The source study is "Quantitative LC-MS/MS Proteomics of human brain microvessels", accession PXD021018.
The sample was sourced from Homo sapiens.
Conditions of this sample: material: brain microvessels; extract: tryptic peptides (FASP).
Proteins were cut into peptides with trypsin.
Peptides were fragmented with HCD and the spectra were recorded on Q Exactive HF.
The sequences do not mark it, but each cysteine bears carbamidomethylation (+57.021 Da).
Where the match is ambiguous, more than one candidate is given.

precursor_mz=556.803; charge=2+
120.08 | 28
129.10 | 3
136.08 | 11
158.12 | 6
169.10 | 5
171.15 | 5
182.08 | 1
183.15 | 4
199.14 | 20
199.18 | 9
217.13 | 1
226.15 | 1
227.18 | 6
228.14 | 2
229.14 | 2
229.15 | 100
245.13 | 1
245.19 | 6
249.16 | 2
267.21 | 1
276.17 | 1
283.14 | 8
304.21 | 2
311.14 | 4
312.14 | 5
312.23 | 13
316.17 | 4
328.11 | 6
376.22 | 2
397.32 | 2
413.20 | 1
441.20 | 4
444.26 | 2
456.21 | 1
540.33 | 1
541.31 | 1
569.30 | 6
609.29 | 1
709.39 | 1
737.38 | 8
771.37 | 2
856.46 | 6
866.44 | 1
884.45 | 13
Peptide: KPDDLPAFPL [firm]
Molecular formula: C53H81N11O15
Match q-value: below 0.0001
Precursor neutral mass: 1111.591 Da
Labelled peaks: 120.08 [imm. F] | 169.10 [int(PA)] | 217.13 [int(FP-CO)] | 226.15 [b2] | 229.15 [y2] | 245.13 [int(FP)] | 316.17 [int(PAF)] | 328.11 [int(PDD)] | 376.22 [y3] | 441.20 [int(PDDL)] | 456.21 [b4] | 569.30 [b5] | 609.29 [int(PDDLPA)] | 709.39 [a7] | 737.38 [b7] | 856.46 [a8] | 866.44 [b8-H2O] | 884.45 [b8]